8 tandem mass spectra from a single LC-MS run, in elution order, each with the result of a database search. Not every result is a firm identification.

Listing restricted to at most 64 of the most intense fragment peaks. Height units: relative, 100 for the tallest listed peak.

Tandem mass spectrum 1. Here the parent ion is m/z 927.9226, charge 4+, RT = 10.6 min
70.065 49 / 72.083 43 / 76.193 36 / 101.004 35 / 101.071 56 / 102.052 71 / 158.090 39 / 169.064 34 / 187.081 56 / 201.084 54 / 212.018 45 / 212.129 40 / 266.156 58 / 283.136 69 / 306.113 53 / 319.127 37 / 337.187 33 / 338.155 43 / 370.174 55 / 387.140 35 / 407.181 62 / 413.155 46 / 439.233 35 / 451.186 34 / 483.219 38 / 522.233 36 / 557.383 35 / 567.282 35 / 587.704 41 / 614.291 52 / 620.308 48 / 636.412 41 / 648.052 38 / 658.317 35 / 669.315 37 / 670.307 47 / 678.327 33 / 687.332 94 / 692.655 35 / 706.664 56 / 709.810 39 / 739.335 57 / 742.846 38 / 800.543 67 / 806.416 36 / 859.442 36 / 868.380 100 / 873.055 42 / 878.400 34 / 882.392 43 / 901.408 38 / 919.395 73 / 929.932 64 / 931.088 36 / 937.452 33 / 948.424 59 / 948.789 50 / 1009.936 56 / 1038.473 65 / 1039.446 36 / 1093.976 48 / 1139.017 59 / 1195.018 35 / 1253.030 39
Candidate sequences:
1. AQEGPGQAEPPAATEAQGADSENEPPAATPEPHEAEK (confidence 60%)
2. something else (confidence 40%)
Peak annotations:
* 868.380 = b9
* 687.332 = y13^2
* 1038.473 = y20^2
* 948.424 = b10-NH3
* 739.335 = b8
* 1009.936 = y19^2
* 101.071 = imm. Q
* 370.174 = y10^3
* 70.065 = imm. P
* 1093.976 = y21-NH3^2
* 1253.030 = y24^2
* 742.846 = y14-H2O^2
* 483.219 = b5
* 522.233 = b6-H2O
* 692.655 = y20^3
* 337.187 = internal PPAA
* 678.327 = y13-H2O^2

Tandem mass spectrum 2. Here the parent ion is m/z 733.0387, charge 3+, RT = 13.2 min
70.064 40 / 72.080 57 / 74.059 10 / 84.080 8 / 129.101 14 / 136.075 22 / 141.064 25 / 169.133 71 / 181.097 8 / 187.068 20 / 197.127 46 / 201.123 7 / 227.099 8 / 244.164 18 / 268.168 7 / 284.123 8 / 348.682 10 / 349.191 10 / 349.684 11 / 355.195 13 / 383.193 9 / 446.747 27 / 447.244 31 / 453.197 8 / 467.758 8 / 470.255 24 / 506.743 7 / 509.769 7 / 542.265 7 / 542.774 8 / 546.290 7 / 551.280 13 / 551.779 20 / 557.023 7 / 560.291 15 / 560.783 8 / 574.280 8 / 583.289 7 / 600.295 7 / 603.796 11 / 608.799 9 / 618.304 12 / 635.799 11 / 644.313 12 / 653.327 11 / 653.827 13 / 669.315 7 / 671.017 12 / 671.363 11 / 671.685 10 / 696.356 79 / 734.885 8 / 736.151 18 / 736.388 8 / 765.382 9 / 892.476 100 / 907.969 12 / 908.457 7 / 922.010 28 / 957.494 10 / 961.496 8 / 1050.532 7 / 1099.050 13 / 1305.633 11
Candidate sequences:
1. GEPVSADKYVTSAPVPEPEPK (confidence 90%)
Peak annotations:
* 892.476 = y8
* 696.356 = y6
* 169.133 = internal PV-CO
* 72.080 = imm. V
* 197.127 = internal PV
* 70.064 = imm. P
* 446.747 = y8^2
* 470.255 = y4
* 136.075 = imm. Y
* 187.068 = b2
* 244.164 = y2
* 129.101 = y1-H2O
* 1099.050 = p^2
* 355.195 = y3-H2O
* 653.827 = b13^2 13C
* 671.017 = y19^3
* 907.969 = y17^2
* 644.313 = b13-H2O^2
* 653.327 = b13^2
* 1305.633 = b13
* 957.494 = y18^2
* 348.682 = y6^2
* 74.059 = y1^2
* 383.193 = b4
* 608.799 = b12-H2O^2
* 574.280 = b11^2
* 84.080 = imm. K-NH3
* 453.197 = internal PEPE
* 284.123 = b3
* 201.123 = internal VT
* 1050.532 = y10

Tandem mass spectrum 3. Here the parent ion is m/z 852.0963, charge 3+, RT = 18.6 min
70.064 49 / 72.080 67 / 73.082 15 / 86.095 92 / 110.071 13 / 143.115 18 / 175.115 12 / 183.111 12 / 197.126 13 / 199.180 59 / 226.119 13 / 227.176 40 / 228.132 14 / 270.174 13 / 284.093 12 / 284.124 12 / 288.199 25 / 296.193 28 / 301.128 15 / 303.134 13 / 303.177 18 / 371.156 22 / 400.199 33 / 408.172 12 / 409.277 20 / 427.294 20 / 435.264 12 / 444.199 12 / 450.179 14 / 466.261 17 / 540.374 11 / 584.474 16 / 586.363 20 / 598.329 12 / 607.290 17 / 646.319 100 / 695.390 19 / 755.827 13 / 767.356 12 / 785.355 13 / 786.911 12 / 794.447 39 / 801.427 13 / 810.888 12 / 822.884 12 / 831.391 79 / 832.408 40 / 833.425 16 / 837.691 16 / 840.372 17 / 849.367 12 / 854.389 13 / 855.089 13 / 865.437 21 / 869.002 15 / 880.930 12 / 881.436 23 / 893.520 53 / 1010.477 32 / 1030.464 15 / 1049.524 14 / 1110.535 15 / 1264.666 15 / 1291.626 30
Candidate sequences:
1. YHVPVVVVPEGSPSDTQEQAFLR (confidence 90%)
Peak annotations:
* 646.319 = y11^2
* 86.095 = imm. L/I
* 831.391 = y15^2
* 72.080 = imm. V
* 893.520 = b8
* 70.064 = imm. P
* 832.408 = b16^2
* 794.447 = b7
* 400.199 = b3
* 1291.626 = y11
* 288.199 = y2
* 881.436 = y16^2 13C
* 371.156 = internal PEGS
* 695.390 = b6
* 73.082 = imm. V 13C
* 301.128 = b2
* 110.071 = imm. H
* 435.264 = y3
* 880.930 = y16^2
* 822.884 = y15-NH3^2
* 284.124 = internal PEG

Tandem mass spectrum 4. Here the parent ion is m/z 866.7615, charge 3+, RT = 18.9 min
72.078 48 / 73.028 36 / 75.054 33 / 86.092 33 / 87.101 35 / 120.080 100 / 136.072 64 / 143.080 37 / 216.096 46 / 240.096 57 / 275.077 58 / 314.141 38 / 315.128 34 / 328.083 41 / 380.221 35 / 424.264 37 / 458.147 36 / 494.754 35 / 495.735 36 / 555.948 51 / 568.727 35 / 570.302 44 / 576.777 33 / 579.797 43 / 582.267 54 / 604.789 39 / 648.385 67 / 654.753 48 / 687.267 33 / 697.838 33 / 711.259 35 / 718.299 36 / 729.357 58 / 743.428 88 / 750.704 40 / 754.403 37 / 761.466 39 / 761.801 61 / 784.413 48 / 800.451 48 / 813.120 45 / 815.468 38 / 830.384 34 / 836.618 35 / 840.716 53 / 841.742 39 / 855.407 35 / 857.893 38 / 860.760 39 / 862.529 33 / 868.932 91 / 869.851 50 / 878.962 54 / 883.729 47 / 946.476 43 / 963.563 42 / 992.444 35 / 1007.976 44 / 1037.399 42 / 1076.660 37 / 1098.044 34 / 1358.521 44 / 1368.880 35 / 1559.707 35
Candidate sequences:
1. TFHETLNC(+57.02)C(+57.02)GSNTLTTLTTSVLK (confidence 90%)
Peak annotations:
* 120.080 = imm. F
* 648.385 = y6
* 761.801 = b13^2
* 729.357 = b6
* 72.078 = imm. V
* 963.563 = y9
* 761.466 = y7
* 860.760 = p-H2O^3
* 1076.660 = y10
* 1098.044 = y20-H2O^2
* 862.529 = y8

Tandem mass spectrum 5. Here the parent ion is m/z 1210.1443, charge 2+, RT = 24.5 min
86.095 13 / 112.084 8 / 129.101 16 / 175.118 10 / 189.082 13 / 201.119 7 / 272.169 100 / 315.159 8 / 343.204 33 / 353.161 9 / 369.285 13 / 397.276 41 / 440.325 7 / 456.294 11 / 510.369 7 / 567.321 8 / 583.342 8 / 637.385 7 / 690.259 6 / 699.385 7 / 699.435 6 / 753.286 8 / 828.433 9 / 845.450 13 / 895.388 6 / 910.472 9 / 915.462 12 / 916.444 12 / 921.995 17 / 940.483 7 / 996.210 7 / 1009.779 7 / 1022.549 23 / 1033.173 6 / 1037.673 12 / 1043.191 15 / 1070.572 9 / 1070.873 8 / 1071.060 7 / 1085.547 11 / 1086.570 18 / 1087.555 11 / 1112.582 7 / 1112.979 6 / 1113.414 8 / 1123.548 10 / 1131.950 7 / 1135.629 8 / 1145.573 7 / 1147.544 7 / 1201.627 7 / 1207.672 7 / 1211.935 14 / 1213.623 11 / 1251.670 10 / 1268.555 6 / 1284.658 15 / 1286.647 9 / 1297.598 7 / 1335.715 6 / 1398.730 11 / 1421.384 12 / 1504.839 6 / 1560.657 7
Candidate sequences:
1. ILGLIADYYIAQGLSEDQLAPR (confidence 99%)
Peak annotations:
* 272.169 = y2
* 397.276 = b4
* 343.204 = y3
* 1022.549 = b9
* 1284.658 = y12
* 369.285 = a4
* 86.095 = imm. L/I
* 915.462 = y8
* 456.294 = y4
* 1213.623 = y11
* 1085.547 = y10
* 175.118 = y1
* 828.433 = y7
* 1135.629 = b10
* 567.321 = y5-NH3
* 1201.627 = p-NH3^2
* 510.369 = b5
* 699.385 = y6
* 1504.839 = b14

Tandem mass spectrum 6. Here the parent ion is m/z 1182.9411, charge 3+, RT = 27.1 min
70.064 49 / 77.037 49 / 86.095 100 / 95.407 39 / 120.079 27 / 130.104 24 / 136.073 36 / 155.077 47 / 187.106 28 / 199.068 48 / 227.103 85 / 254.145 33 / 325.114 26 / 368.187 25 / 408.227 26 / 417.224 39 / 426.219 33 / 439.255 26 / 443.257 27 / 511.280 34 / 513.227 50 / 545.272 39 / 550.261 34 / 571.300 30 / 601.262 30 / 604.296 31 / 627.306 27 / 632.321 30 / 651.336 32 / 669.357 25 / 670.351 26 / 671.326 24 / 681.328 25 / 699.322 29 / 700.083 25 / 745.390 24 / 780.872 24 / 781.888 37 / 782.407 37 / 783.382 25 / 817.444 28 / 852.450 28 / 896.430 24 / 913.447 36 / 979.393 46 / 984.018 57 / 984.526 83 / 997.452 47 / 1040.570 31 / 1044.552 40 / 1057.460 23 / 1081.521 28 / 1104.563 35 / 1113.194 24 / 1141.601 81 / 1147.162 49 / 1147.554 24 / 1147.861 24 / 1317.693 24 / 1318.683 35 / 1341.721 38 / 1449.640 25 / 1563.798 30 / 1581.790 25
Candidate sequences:
1. GEGAGIDVTLPAGEVTLPGVSGDISLPEVALEGLEGK (confidence 60%)
2. something else (confidence 40%)
Peak annotations:
* 86.095 = imm. L/I
* 984.526 = y20^2 13C
* 1141.601 = y11
* 984.018 = y20^2
* 513.227 = internal PGVSGD
* 70.064 = imm. P
* 1044.552 = y10
* 1341.721 = y13
* 913.447 = b10
* 1040.570 = y21^2
* 632.321 = y6
* 571.300 = y11^2
* 699.322 = b8
* 187.106 = y2-NH3
* 439.255 = internal LPEV
* 681.328 = b8-H2O
* 1317.693 = y27^2

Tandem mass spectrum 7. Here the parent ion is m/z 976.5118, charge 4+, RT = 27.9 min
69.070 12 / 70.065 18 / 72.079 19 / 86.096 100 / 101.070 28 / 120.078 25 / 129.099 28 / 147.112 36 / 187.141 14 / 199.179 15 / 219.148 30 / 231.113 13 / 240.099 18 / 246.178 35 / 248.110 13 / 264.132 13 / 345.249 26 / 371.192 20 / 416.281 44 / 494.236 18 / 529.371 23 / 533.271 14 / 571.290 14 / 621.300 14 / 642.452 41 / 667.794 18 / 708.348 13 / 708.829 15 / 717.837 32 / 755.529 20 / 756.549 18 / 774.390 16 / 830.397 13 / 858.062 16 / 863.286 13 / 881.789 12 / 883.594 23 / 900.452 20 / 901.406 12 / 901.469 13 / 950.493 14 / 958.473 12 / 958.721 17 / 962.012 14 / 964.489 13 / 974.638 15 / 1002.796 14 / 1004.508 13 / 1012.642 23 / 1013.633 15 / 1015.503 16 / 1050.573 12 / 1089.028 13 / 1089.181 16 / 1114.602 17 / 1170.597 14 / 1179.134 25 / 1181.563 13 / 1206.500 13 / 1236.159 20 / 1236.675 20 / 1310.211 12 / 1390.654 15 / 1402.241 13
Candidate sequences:
1. VFDKYM(+15.99)TISGFQIEETIDRETSGNLEQLLLAVVK (confidence 90%)
Peak annotations:
* 86.096 = imm. L/I
* 416.281 = y4
* 642.452 = y6
* 147.112 = y1
* 246.178 = y2
* 219.148 = a2
* 101.070 = imm. Q
* 345.249 = y3
* 1179.134 = y21^2
* 120.078 = imm. F
* 1012.642 = y9
* 883.594 = y8
* 529.371 = y5
* 755.529 = y7
* 371.192 = internal QIE
* 72.079 = imm. V
* 1114.602 = y20^2
* 708.829 = b12-NH3^2
* 950.493 = b8-CH4SO
* 1170.597 = y21-NH3^2
* 708.348 = b12-H2O^2
* 901.406 = b7

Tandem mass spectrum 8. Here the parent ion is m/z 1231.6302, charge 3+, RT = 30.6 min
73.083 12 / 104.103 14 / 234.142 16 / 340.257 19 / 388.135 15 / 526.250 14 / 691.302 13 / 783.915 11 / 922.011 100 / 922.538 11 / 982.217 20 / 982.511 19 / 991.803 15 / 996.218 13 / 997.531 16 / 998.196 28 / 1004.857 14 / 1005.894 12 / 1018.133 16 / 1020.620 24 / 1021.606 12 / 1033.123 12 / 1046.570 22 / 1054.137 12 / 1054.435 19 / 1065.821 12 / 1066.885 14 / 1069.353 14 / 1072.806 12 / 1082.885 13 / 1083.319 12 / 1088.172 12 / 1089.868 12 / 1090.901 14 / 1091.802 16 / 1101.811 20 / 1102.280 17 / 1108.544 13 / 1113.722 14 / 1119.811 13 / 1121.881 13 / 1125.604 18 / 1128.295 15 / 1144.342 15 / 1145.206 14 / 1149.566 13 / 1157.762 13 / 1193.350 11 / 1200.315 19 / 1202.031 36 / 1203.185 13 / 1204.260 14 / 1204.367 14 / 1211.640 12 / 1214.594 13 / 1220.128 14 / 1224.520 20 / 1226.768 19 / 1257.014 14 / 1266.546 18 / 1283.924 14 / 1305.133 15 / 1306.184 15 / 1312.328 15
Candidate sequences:
1. ILIPGINEAVAPLTEEELALYDQIDFDLAEYSK (confidence 60%)
2. something else (confidence 40%)
Peak annotations:
* 1020.620 = b10
* 340.257 = b3
* 234.142 = y2
* 526.250 = y4

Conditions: The sample was taken from Sus scrofa domesticus. Experimental condition: strain: Large White x Landrace crossbred sows; time: day 6 after onset of estrus or insemination; method: Agilent 6550 Q-TOF, reversed-phase C18, positive ESI, auto MS/MS. Proteins were subjected to digestion with trypsin. Precursors were fragmented using CID.